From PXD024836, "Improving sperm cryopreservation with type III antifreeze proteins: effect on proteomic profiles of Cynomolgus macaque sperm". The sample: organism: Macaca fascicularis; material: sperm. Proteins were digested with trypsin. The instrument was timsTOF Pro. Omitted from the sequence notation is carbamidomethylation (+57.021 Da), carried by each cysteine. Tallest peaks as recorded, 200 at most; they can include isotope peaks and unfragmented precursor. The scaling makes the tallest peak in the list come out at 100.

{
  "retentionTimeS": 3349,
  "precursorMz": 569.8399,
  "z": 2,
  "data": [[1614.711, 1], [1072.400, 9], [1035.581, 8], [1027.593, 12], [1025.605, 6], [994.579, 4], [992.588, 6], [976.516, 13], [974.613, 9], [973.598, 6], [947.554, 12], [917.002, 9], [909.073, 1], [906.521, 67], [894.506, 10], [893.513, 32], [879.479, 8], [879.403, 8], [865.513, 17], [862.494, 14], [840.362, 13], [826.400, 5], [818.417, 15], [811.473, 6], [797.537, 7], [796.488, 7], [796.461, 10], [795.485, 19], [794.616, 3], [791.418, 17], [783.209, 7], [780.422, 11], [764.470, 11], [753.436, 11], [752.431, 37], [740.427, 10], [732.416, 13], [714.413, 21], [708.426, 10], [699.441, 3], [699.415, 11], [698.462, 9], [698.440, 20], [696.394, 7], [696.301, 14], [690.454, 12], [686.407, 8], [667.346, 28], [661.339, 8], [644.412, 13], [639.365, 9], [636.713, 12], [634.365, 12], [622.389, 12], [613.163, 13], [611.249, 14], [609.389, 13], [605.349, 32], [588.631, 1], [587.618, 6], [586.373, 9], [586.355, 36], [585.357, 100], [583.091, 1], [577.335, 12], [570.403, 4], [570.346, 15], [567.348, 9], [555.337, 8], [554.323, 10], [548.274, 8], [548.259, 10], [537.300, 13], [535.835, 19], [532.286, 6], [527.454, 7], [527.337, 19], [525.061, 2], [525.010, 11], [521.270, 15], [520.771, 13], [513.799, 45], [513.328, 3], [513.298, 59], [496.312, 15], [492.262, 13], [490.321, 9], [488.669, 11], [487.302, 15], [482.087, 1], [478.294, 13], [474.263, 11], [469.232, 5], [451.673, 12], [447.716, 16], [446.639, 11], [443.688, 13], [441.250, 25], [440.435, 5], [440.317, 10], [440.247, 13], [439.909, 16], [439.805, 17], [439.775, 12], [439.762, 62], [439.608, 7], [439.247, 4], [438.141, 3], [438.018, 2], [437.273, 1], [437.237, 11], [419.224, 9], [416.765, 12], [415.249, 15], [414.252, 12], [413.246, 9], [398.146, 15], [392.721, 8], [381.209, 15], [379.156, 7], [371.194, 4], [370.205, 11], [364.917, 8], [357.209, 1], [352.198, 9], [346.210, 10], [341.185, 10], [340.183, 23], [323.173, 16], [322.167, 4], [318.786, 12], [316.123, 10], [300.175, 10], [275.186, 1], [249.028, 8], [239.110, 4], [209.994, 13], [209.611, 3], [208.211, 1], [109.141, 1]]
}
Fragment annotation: y8++ 439.775, b4 441.250, y9++ 513.298, y9++ M+1 513.799, b5 554.323, y5-H2O 567.348, y5 585.357, y5 M+1 586.355, y6 698.440, y6 M+1 699.441, a7 752.431, a7 M+1 753.436, b7 780.422, y7 795.485, y7 M+1 796.488, a8 865.513, b8 893.513, b9 992.588, y9 1025.605
Candidates: {"LFT(-h2o)PLPEIVK": 0.90}
Mods: dehydration on T3
Formula: C57H91N11O13
Theoretical neutral mass: 1137.6798 Da
Precursor mass error: -12.8 ppm
Share of listed intensity explained: 26%
Backbone bonds with an ion: 8 of 9
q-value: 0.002